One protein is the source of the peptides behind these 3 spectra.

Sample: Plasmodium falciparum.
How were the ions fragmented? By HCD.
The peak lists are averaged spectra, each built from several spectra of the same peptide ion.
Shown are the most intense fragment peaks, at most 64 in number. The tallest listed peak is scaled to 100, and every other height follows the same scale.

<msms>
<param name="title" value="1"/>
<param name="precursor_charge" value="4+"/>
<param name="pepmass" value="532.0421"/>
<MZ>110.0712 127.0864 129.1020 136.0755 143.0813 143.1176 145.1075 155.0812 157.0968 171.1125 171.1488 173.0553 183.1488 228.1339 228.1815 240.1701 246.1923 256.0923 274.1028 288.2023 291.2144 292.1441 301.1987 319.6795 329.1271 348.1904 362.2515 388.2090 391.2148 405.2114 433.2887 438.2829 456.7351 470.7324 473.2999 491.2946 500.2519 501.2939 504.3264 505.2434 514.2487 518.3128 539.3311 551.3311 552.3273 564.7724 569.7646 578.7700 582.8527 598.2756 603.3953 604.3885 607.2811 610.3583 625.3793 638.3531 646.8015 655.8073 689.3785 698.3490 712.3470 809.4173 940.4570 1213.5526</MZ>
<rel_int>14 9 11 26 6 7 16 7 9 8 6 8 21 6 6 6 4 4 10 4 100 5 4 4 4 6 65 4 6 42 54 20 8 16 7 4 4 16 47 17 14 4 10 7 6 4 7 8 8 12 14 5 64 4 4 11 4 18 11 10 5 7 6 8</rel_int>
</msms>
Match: (itraq4)-WGIHGNMSEGPIVVAAAK(itraq4) [99%]
Matched peaks:
| m/z | ion |
|---|---|
| 110.0712 | imm H |
| 127.0864 | int. GP-CO |
| 143.0813 | int. AA |
| 143.1176 | int. GI-CO |
| 145.1075 | whole tag |
| 155.0812 | int. GP |
| 171.1125 | int. GI |
| 256.0923 | int. SEG-H2O |
| 274.1028 | int. SEG |
| 291.2144 | y1 |
| 319.6795 | b4^2 |
| 348.1904 | b5^2 |
| 362.2515 | y2 |
| 388.2090 | b2 |
| 405.2114 | b6^2 |
| 433.2887 | y3 |
| 470.7324 | b7^2 |
| 473.2999 | a3 |
| 501.2939 | b3 |
| 504.3264 | y4 |
| 505.2434 | b8-H2O^2 |
| 514.2487 | b8^2 |
| 569.7646 | b9-H2O^2 |
| 578.7700 | b9^2 |
| 598.2756 | b10-H2O^2 |
| 603.3953 | y5 |
| 604.3885 | y5 isotope |
| 607.2811 | b10^2 |
| 610.3583 | a4 |
| 638.3531 | b4 |
| 646.8015 | b11-H2O^2 |
| 655.8073 | b11^2 |
| 712.3470 | b12^2 |
| 809.4173 | b6 |
| 940.4570 | b7 |
| 1213.5526 | b10 |

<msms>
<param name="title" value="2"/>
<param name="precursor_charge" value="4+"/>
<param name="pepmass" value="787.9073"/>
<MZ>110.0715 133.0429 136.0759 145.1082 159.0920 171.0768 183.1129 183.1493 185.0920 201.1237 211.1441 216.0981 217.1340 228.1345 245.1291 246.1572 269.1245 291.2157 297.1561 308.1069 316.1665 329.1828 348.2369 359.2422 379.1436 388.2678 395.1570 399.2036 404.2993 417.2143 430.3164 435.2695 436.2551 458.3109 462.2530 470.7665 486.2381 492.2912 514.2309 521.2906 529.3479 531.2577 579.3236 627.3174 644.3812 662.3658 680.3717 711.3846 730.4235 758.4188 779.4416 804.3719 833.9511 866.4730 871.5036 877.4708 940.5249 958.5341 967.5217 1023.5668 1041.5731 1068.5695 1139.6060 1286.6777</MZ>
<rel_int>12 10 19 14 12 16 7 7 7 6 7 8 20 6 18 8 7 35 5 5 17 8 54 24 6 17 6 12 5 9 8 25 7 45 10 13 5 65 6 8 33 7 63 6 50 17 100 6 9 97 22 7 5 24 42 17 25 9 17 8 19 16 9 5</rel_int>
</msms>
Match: (itraq4)-TIVADNLSTPFATNLC(cam)FATTSVTSGSGK(itraq4) [99%]
Matched peaks:
| m/z | ion |
|---|---|
| 133.0429 | imm C(cam) |
| 145.1082 | whole tag |
| 183.1129 | int. LS-H2O |
| 201.1237 | int. LS |
| 216.0981 | int. TN |
| 217.1340 | int. PF-CO |
| 228.1345 | int. NL |
| 245.1291 | int. PF |
| 246.1572 | b1 |
| 291.2157 | y1 |
| 308.1069 | int. C(cam)F |
| 316.1665 | int. PFA |
| 329.1828 | int. TNL |
| 348.2369 | y2 |
| 359.2422 | b2 |
| 379.1436 | int. C(cam)FA |
| 417.2143 | int. TPFA |
| 430.3164 | a3 |
| 435.2695 | y3 |
| 458.3109 | b3 |
| 492.2912 | y4 |
| 529.3479 | b4 |
| 531.2577 | int. PFATN |
| 579.3236 | y5 |
| 644.3812 | b5 |
| 662.3658 | y6-H2O |
| 680.3717 | y6 |
| 730.4235 | a6 |
| 758.4188 | b6 |
| 779.4416 | y7 |
| 866.4730 | y8 |
| 871.5036 | b7 |
| 940.5249 | b8-H2O |
| 958.5341 | b8 |
| 967.5217 | y9 |
| 1041.5731 | b9-H2O |
| 1068.5695 | y10 |
| 1139.6060 | y11 |
| 1286.6777 | y12 |

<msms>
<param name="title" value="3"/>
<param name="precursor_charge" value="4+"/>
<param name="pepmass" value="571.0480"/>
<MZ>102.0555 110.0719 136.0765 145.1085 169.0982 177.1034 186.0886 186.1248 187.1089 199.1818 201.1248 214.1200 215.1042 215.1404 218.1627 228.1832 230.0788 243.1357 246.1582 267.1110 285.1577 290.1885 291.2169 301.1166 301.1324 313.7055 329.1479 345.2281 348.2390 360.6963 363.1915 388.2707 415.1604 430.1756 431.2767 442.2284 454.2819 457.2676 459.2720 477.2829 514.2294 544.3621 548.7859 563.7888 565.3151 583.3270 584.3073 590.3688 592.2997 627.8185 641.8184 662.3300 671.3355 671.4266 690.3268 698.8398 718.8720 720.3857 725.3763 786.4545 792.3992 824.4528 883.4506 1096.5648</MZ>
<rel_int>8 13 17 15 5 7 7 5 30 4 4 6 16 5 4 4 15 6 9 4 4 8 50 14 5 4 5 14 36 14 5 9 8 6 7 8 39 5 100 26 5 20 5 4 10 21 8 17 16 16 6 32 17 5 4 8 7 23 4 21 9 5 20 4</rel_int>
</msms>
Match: (itraq4)-TVNLVDVNDANVYHEYK(itraq4) [99%]
Matched peaks:
| m/z | ion |
|---|---|
| 102.0555 | imm E |
| 110.0719 | imm H |
| 136.0765 | imm Y |
| 145.1085 | whole tag |
| 186.0886 | int. AN |
| 186.1248 | int. VN-CO |
| 187.1089 | int. VD-CO |
| 214.1200 | int. VN |
| 215.1042 | int. VD |
| 218.1627 | a1 |
| 230.0788 | int. ND |
| 246.1582 | b1 |
| 267.1110 | int. HE |
| 285.1577 | int. ANV |
| 291.2169 | y1 |
| 301.1166 | int. NDA |
| 301.1324 | int. YH |
| 329.1479 | int. DVN |
| 345.2281 | b2 |
| 360.6963 | y4^2 |
| 415.1604 | int. NDAN |
| 430.1756 | int. YHE |
| 431.2767 | a3 |
| 442.2284 | y5^2 |
| 454.2819 | y2 |
| 459.2720 | b3 |
| 548.7859 | y7^2 |
| 565.3151 | y3-H2O |
| 583.3270 | y3 |
| 584.3073 | y8^2 |
| 641.8184 | y9^2 |
| 671.4266 | b5 |
| 690.3268 | y10-NH3^2 |
| 698.8398 | y10^2 |
| 720.3857 | y4 |
| 786.4545 | b6 |
| 883.4506 | y5 |
| 1096.5648 | y7 |

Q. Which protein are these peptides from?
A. P-type sodium-transporting ATPase4 (ATP4, A0A143ZZK9).

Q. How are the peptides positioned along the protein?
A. TIVADNLSTPFATNLCFATTSVTSGSGK (292-319), WGIHGNMSEGPIVVAAAK (569-586), TVNLVDVNDANVYHEYK (1038-1054).

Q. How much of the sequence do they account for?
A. Coverage = 63/1264 residues = 5%.